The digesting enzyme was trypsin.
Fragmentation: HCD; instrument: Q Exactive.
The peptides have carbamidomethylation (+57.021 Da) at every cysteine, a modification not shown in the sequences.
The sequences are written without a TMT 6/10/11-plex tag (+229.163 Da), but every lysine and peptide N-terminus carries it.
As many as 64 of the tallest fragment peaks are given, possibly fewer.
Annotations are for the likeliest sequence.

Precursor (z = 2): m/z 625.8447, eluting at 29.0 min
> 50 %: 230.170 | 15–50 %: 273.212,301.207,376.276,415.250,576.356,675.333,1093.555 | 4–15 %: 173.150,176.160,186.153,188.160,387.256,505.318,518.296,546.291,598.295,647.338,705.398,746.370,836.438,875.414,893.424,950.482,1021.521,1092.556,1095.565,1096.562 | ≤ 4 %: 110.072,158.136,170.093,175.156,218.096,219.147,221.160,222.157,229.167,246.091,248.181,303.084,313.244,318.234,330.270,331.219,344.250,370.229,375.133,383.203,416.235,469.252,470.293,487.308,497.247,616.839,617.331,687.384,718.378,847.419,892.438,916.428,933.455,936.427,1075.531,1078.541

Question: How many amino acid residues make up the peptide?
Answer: Number of residues: 7.

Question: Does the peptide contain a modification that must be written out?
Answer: Nope.

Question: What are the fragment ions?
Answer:
376.276  y1
505.318  y2
576.356  y3
705.398  y4
836.438  y5
950.482  y6
301.207  b1
415.250  b2
546.291  b3
675.333  b4
746.370  b5
875.414  b6
487.308  y2-H2O
687.384  y4-H2O
933.455  y6-NH3
273.212  a1
387.256  a2
518.296  a3
647.338  a4
718.378  a5
847.419  a6
616.839  precursor-H2O++
617.331  precursor-NH3++
218.096  internal-NM-CO
246.091  internal-NM
375.133  internal-NME
230.170  intact tag

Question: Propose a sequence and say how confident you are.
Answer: {"ANMEAEK": "99%"}

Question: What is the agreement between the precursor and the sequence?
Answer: The calculated m/z equals 625.8444; accordingly, the error equals +0.5 ppm.